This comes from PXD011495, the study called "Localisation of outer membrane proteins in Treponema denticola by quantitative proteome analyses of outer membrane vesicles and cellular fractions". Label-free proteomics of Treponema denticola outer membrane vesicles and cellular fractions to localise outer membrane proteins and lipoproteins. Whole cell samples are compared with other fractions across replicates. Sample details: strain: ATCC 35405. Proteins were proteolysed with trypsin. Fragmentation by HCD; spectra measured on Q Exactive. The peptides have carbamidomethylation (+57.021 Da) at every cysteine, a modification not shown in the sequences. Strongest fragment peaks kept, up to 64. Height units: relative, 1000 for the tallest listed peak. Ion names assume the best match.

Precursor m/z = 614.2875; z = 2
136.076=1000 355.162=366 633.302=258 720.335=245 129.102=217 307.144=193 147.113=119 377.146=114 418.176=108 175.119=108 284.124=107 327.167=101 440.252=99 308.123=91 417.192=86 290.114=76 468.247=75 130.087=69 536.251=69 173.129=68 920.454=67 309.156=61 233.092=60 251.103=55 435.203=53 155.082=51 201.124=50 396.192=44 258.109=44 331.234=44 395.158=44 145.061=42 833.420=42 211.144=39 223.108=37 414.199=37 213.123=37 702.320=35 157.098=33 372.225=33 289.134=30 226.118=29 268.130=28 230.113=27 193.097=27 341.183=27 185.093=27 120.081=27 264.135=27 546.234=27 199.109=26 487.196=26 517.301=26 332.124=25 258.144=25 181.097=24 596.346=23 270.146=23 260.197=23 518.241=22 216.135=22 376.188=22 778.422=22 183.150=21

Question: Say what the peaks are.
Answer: [(147.113, "y1"), (307.144, "y2"), (435.203, "y3"), (536.251, "y4"), (633.302, "y5"), (720.335, "y6"), (833.420, "y7"), (920.454, "y8"), (145.061, "b2"), (308.123, "b3"), (395.158, "b4"), (129.102, "y1-H2O"), (130.087, "y1-NH3"), (289.134, "y2-H2O"), (417.192, "y3-H2O"), (418.176, "y3-NH3"), (518.241, "y4-H2O"), (702.320, "y6-H2O"), (290.114, "b3-H2O"), (377.146, "b4-H2O"), (157.098, "internal-SP-CO"), (173.129, "internal-SI-CO"), (181.097, "internal-PT-H2O"), (185.093, "internal-SP"), (199.109, "internal-PT"), (201.124, "internal-SI"), (223.108, "internal-YS-CO"), (230.113, "internal-TQ"), (233.092, "internal-YS-H2O"), (251.103, "internal-YS"), (309.156, "internal-PTQ-H2O"), (327.167, "internal-PTQ"), (414.199, "internal-SPTQ"), (487.196, "internal-PTQC"), (136.076, "immonium Y")]

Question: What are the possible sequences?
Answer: SGYSISPTQCK, 0.99

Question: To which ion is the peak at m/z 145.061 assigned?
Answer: The identity of the m/z 145.061 peak is b2: the first 2 residues (SG), charge 1+.

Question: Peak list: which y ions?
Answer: y1, y2, y3, y4, y5, y6, y7 and y8.

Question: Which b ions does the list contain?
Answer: b2, b3 and b4.